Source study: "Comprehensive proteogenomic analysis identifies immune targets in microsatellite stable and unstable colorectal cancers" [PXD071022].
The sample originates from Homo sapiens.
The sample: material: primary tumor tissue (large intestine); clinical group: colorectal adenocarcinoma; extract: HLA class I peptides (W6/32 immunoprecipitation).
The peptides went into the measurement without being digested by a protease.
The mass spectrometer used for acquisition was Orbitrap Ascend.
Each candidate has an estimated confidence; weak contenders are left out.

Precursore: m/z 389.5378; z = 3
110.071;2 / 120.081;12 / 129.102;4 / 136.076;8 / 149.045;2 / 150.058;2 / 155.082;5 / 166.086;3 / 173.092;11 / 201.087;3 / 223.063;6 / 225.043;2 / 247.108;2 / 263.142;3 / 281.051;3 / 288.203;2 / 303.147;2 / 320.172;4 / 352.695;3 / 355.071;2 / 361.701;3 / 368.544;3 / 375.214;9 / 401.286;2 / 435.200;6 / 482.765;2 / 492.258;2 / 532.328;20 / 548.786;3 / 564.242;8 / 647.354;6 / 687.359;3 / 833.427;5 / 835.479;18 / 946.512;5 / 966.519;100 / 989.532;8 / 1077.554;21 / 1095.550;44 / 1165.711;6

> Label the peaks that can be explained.
150.058 = y1 +M | 263.142 = y2 +L | 532.328 = y4 +IR | 647.354 = y5 +D | 966.519 = y7 +YR | 201.087 = b2 +AE | 1077.554 = y8-H2O | 173.092 = a2 | 320.172 = internal YR | 435.200 = internal YRD | 564.242 = internal EYRD | 136.076 = imm. Y

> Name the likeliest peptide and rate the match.
AEYRDIRLM (confidence 99%)

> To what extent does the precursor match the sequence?
With a calculated m/z of 389.5377, the error comes to +0.2 ppm.

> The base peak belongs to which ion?
The peak at m/z 966.519 is assigned to y7, which represents the last 7 residues (YRDIRLM), charge 1+.

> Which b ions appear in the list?
b2.